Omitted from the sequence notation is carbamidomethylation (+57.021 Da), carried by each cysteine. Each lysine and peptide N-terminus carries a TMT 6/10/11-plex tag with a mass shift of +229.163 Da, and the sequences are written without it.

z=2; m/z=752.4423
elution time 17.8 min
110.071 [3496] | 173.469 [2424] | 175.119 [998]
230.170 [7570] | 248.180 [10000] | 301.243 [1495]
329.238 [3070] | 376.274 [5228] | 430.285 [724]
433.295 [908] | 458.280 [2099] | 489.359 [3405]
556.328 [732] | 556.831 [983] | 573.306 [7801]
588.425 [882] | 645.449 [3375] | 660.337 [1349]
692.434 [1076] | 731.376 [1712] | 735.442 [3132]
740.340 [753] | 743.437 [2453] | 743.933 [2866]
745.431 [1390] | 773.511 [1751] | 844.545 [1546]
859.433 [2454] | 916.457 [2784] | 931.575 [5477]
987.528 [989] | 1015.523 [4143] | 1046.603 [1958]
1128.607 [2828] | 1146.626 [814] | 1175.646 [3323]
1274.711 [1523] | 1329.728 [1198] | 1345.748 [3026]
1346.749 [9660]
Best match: VEDSAQGVLK
Est. probability: 0.99
Other possibilities: n/a
Calculated mass: 1502.8710 Da | Share of listed intensity explained: 63% | Cleavages seen: 9 of 9 | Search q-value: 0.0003 | Source protein: Uncharacterized protein (CTHT_0055470, G0SC08) | Position in protein: 209-218 | Neutral mass: 1502.870 Da | Residues whose order the peaks leave open: none
Labelled peaks: 376.274 [y1+], 489.359 [y2+], 588.425 [y3+], 645.449 [y4+], 773.511 [y5+], 844.545 [y6+], 931.575 [y7+], 1046.603 [y8+], 1175.646 [y9+], 329.238 [b1+], 458.280 [b2+], 573.306 [b3+], 660.337 [b4+], 731.376 [b5+], 859.433 [b6+], 916.457 [b7+], 1015.523 [b8+], 1128.607 [b9+], 301.243 [a1+], 430.285 [a2+], 987.528 [a8+], 743.437 [precursor-H2O++], 743.933 [precursor-NH3++], 230.170 [cleaved tag]

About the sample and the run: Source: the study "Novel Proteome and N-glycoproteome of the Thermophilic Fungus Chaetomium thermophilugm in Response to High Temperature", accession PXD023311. Sample organism: Thermochaetoides thermophila. The sample: strain: CGMCC 3.17990; material: mycelium; medium: CCM medium; time: 3 days growth; temperature: 30, 50 and 55 °C mixed in one TMT set; fraction: 13. Digestion of the proteins employed trypsin. Instrument used: Q Exactive Plus. Fragmentation used: HCD.